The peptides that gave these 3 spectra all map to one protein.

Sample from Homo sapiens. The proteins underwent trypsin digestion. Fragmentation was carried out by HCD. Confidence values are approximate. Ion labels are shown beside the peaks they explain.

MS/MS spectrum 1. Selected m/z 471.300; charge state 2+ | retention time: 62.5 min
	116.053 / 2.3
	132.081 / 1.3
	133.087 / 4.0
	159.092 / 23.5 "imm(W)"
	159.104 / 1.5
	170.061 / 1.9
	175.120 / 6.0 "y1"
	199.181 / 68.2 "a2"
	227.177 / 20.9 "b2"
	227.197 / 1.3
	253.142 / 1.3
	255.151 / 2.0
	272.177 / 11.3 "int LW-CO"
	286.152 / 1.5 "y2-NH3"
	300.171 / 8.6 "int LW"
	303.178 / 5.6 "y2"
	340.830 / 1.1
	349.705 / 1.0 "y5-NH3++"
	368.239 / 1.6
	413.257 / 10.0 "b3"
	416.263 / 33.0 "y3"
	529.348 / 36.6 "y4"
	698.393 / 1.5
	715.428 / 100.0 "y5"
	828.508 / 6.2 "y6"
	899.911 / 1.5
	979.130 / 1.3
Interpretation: LLWILQR (highly likely)

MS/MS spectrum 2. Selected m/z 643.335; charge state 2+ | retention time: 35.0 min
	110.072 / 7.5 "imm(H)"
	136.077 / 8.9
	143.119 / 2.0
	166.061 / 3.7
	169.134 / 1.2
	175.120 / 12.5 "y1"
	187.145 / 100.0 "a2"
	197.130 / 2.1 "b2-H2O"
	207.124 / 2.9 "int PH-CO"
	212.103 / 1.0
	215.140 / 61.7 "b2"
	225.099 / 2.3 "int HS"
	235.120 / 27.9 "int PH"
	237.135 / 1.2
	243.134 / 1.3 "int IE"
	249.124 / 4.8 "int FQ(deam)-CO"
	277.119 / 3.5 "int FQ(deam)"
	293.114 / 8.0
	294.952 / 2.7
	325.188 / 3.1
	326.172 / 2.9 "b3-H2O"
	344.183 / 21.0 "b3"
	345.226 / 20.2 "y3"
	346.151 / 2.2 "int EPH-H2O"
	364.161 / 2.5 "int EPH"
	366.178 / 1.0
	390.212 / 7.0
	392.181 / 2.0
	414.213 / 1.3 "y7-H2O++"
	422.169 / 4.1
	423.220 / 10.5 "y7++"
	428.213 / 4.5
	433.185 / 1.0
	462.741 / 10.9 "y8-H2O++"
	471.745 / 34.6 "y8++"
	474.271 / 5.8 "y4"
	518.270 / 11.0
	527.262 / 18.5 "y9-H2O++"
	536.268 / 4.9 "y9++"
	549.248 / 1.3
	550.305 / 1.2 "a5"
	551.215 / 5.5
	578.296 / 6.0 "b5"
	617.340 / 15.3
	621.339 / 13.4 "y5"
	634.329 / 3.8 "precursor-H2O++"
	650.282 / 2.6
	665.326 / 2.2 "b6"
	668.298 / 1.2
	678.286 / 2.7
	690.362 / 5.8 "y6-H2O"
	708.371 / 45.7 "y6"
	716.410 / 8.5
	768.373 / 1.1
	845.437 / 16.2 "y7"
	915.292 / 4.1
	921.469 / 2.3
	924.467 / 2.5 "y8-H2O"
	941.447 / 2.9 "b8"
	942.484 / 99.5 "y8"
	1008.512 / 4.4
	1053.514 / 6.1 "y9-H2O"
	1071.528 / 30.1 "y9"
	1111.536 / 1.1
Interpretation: TIEPHSFQ(deam)GLR (almost certain)

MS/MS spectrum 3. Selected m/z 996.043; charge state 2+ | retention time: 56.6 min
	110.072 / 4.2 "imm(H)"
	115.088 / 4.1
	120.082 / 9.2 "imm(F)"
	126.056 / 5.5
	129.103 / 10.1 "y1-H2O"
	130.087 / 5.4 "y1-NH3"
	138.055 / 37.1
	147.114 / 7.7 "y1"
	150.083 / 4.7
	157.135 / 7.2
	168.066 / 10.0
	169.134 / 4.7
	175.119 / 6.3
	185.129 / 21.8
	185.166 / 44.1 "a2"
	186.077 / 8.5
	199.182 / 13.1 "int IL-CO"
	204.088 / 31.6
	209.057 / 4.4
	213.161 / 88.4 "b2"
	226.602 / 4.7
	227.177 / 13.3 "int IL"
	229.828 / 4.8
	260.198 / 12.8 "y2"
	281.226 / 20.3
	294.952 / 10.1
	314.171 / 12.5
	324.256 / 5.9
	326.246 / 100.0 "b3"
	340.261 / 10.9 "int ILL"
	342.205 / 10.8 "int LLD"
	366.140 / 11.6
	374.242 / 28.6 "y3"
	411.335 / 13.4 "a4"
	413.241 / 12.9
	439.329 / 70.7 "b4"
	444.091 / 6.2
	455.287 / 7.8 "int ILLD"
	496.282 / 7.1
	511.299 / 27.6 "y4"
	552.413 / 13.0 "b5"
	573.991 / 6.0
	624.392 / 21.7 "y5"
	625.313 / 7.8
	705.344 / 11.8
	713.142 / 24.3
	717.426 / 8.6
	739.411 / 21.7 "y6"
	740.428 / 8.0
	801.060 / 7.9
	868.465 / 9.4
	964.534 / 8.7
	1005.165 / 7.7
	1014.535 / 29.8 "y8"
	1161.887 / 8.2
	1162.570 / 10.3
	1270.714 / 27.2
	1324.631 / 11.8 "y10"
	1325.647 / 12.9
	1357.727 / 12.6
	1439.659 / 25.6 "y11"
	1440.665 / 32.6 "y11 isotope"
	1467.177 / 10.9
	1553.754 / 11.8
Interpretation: IVILLDYM(ox)FQDLHNLK (almost certain)

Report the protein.
Leucine-rich repeat and immunoglobulin-like domain-containing nogo receptor-interacting protein 2 (LINGO2, Q7L985).

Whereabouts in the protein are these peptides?
IVILLDYMFQDLHNLK (141-156), TIEPHSFQGLR (311-321), LLWILQR (363-369).

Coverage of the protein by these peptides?
The coverage comes to 34 of 606 residues, or 6%.